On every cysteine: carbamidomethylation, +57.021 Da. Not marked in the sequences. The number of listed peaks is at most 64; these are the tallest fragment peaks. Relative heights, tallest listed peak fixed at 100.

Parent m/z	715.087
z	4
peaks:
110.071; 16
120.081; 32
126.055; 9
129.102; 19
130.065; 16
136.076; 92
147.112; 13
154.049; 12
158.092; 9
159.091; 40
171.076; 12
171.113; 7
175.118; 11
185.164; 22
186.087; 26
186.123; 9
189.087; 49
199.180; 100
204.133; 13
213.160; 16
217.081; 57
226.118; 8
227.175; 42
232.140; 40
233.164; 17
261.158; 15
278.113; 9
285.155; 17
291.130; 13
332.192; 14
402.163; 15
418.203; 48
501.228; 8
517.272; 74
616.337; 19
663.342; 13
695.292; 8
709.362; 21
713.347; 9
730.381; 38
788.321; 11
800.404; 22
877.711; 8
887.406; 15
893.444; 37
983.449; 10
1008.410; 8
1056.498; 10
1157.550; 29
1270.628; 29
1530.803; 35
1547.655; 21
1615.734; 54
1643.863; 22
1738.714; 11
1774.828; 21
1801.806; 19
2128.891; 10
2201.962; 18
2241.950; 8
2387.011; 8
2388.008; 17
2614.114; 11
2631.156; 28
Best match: LLGSVGEPINPEAWNWYYNVVGEGR, carrying a calcium ion in place of two protons (+37.947 Da) at an undetermined site
Conf.: good, 90%
Could also be: nothing close
Neutral mass: 2856.319 Da
Peak assignments: y1 at 175.12, y2 at 232.14, y4 at 418.20, y5 at 517.27, y6 at 616.34, y7 at 730.38, y8 at 893.44, y9 at 1056.50, y18 at 2201.96, y20 at 2388.01, y23 at 2631.16, b2 at 227.18, b15 at 1615.73, b16 at 1801.81, y1-NH3 at 158.09, y7-NH3 at 713.35, y23-NH3 at 2614.11, a2 at 199.18, int. LG at 171.11, int. YN at 278.11, imm. Y at 136.08, imm. W at 159.09

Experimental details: Proteolysis: trypsin. Which instrument? Q Exactive. The peak lists were processed by MaxQuant, which moves fragments of known charge to their 1+ m/z.